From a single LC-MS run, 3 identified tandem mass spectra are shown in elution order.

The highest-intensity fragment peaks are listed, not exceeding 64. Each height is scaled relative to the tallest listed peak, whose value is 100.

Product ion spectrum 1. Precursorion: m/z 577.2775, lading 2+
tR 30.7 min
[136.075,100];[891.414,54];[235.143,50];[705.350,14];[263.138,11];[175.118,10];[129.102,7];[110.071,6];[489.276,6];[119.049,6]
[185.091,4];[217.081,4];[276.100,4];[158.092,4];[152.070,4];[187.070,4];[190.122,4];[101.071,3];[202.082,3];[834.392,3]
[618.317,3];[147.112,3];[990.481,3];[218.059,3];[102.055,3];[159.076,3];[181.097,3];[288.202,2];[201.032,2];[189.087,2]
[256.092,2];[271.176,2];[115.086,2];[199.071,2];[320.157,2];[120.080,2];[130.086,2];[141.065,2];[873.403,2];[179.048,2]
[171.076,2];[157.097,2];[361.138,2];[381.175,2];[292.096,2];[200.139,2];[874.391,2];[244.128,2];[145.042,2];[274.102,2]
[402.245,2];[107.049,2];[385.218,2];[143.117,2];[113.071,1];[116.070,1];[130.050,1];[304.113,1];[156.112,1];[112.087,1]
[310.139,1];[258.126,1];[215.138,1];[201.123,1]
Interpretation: YVGESESNIR
ID confidence: 99%
Taxon: Brugia malayi; Measured neutral mass: 1152.540 Da
Peak identities:
[136.075,100] (imm Y);[891.414,54] (y(8));[235.143,50] (a(2));[705.350,14] (y(6));[263.138,11] (b(2));[175.118,10] (y(1));[129.102,7] (int. VG-CO);[110.071,6] (unknown);[489.276,6] (y(4));[119.049,6] (unknown)
[185.091,4] (unknown);[217.081,4] (int. ES);[276.100,4] (unknown);[158.092,4] (y(1)-NH3);[152.070,4] (unknown);[187.070,4] (int. GE);[190.122,4] (unknown);[101.071,3] (unknown);[202.082,3] (int. SN);[834.392,3] (y(7))
[618.317,3] (y(5));[147.112,3] (unknown);[990.481,3] (y(9));[218.059,3] (unknown);[102.055,3] (imm E);[159.076,3] (int. GE-CO);[181.097,3] (unknown);[288.202,2] (y(2));[201.032,2] (unknown);[189.087,2] (int. ES-CO)
[256.092,2] (int. GES-H2O);[271.176,2] (y(2)-NH3);[115.086,2] (unknown);[199.071,2] (int. ES-H2O);[320.157,2] (b(3));[120.080,2] (unknown);[130.086,2] (unknown);[141.065,2] (unknown);[873.403,2] (y(8)-H2O);[179.048,2] (unknown)
[171.076,2] (unknown);[157.097,2] (int. VG);[361.138,2] (unknown);[381.175,2] (unknown);[292.096,2] (unknown);[200.139,2] (unknown);[874.391,2] (y(8)-NH3);[244.128,2] (unknown);[145.042,2] (unknown);[274.102,2] (int. GES)
[402.245,2] (y(3));[107.049,2] (unknown);[385.218,2] (y(3)-NH3);[143.117,2] (unknown);[113.071,1] (unknown);[116.070,1] (unknown);[130.050,1] (unknown);[304.113,1] (int. SES);[156.112,1] (unknown);[112.087,1] (imm R-NH3)
[310.139,1] (unknown);[258.126,1] (unknown);[215.138,1] (unknown);[201.123,1] (unknown)

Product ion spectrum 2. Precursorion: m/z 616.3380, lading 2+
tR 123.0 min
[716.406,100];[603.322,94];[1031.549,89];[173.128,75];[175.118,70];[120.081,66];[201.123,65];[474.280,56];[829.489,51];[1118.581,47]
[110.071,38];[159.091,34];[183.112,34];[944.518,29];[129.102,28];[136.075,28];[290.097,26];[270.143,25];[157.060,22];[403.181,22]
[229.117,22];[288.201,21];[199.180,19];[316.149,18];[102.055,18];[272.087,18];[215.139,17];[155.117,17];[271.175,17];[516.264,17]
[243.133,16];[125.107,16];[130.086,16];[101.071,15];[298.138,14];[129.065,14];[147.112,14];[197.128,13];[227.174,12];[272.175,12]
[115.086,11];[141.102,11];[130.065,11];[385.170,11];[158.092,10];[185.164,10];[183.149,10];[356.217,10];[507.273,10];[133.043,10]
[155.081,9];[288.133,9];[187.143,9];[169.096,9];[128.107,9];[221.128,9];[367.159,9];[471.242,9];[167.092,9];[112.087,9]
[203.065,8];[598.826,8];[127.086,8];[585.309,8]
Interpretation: LSSDLLEWIR
ID confidence: 99%
Measured neutral mass: 1230.661 Da
Peak identities:
[716.406,100] (y(5));[603.322,94] (y(4));[1031.549,89] (y(8));[173.128,75] (a(2));[175.118,70] (y(1));[120.081,66] (unknown);[201.123,65] (b(2));[474.280,56] (y(3));[829.489,51] (y(6));[1118.581,47] (y(9))
[110.071,38] (unknown);[159.091,34] (imm W);[183.112,34] (b(2)-H2O);[944.518,29] (y(7));[129.102,28] (unknown);[136.075,28] (unknown);[290.097,26] (int. SSD);[270.143,25] (b(3)-H2O);[157.060,22] (unknown);[403.181,22] (b(4))
[229.117,22] (int. DL);[288.201,21] (y(2));[199.180,19] (int. LL-CO);[316.149,18] (int. SDL);[102.055,18] (imm E);[272.087,18] (int. SSD-H2O);[215.139,17] (int. LE-CO);[155.117,17] (unknown);[271.175,17] (y(2)-NH3);[516.264,17] (b(5))
[243.133,16] (int. LE);[125.107,16] (unknown);[130.086,16] (unknown);[101.071,15] (unknown);[298.138,14] (int. SDL-H2O);[129.065,14] (unknown);[147.112,14] (unknown);[197.128,13] (unknown);[227.174,12] (int. LL);[272.175,12] (unknown)
[115.086,11] (unknown);[141.102,11] (unknown);[130.065,11] (unknown);[385.170,11] (b(4)-H2O);[158.092,10] (y(1)-NH3);[185.164,10] (unknown);[183.149,10] (unknown);[356.217,10] (int. LLE);[507.273,10] (y(8)-H2O(2+));[133.043,10] (unknown)
[155.081,9] (unknown);[288.133,9] (unknown);[187.143,9] (unknown);[169.096,9] (unknown);[128.107,9] (unknown);[221.128,9] (unknown);[367.159,9] (unknown);[471.242,9] (int. DLLE);[167.092,9] (unknown);[112.087,9] (imm R-NH3)
[203.065,8] (int. SD);[598.826,8] (unknown);[127.086,8] (unknown);[585.309,8] (y(4)-H2O)

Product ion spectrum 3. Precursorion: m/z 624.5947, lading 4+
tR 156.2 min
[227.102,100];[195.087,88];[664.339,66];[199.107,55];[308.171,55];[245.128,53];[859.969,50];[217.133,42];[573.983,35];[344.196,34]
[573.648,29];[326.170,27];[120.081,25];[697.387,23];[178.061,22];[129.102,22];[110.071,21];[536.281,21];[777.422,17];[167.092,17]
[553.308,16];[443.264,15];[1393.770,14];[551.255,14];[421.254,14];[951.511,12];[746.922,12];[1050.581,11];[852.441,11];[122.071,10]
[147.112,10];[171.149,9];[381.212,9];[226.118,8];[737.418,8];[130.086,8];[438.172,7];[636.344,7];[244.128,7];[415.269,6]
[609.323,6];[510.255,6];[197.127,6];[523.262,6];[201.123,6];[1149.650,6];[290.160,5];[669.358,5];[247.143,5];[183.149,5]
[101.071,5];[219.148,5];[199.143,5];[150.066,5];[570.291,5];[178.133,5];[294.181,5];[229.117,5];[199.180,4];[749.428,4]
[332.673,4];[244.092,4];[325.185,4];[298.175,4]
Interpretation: GHIIDQIPEVPFVVVDKVESFK
ID confidence: 99%
Taxon: Brugia malayi; Measured neutral mass: 2494.350 Da
Peak identities:
[227.102,100] (int. PE);[195.087,88] (b(2));[664.339,66] (b(6));[199.107,55] (int. PE-CO);[308.171,55] (b(3));[245.128,53] (int. PF);[859.969,50] (y(15)(2+));[217.133,42] (int. PF-CO);[573.983,35] (y(15)(3+) M+1);[344.196,34] (int. VPF)
[573.648,29] (y(15)(3+));[326.170,27] (int. PEV);[120.081,25] (imm F);[697.387,23] (y(12)(2+));[178.061,22] (unknown);[129.102,22] (y(1)-H2O);[110.071,21] (imm H);[536.281,21] (b(5));[777.422,17] (b(7));[167.092,17] (a(2))
[553.308,16] (unknown);[443.264,15] (int. VPFV);[1393.770,14] (y(12));[551.255,14] (unknown);[421.254,14] (b(4));[951.511,12] (y(8));[746.922,12] (y(13)(2+));[1050.581,11] (y(9));[852.441,11] (y(7));[122.071,10] (unknown)
[147.112,10] (y(1));[171.149,9] (int. VV-CO);[381.212,9] (y(3));[226.118,8] (unknown);[737.418,8] (y(6));[130.086,8] (y(1)-NH3);[438.172,7] (unknown);[636.344,7] (a(6));[244.128,7] (int. DK);[415.269,6] (unknown)
[609.323,6] (y(5));[510.255,6] (y(4));[197.127,6] (int. VP);[523.262,6] (unknown);[201.123,6] (int. ID-CO);[1149.650,6] (y(10));[290.160,5] (b(3)-H2O);[669.358,5] (int. PEVPFV);[247.143,5] (int. FV);[183.149,5] (unknown)
[101.071,5] (imm Q);[219.148,5] (int. FV-CO);[199.143,5] (int. VV);[150.066,5] (unknown);[570.291,5] (int. PEVPF);[178.133,5] (unknown);[294.181,5] (y(2));[229.117,5] (int. ID);[199.180,4] (unknown);[749.428,4] (a(7))
[332.673,4] (b(6)(2+));[244.092,4] (int. DQ);[325.185,4] (unknown);[298.175,4] (unknown)

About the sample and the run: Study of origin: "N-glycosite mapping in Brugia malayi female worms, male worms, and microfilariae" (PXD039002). Taxon: Brugia malayi. Recorded for this sample: material: microfilariae; time: microfilariae; treatment: PNGase F deglycosylation in 18O water; extract: total tryptic peptides (no enrichment). Peptides were produced with trypsin as the protease. The spectra come from Q Exactive, and fragmentation was by HCD.